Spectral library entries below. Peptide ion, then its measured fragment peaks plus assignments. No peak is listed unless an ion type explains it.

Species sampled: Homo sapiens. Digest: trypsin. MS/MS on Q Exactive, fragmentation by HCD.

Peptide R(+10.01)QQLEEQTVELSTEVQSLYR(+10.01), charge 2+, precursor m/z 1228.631
136.076 78 immonium Y
167.117 171 y1-H2O+
185.127 400 y1+
249.159 76 int LY-CO
277.152 35 int LY
295.176 84 b2+
330.168 92 int TVE
348.190 68 y2+
423.237 28 b3+
530.289 36 y4-H2O+
548.306 37 y4+
665.363 143 b5+
775.433 225 y6+
794.401 208 b6+
904.470 27 y7+
922.464 40 b7+
1023.509 75 b8+
1092.560 67 y9+
1122.575 39 b9+
1205.633 226 y10+
1219.618 999 parent-H2O++
1251.605 149 b10+
1364.710 32 b11+
1662.835 116 y14+
2272.103 34 b19+
Reliability: 0.99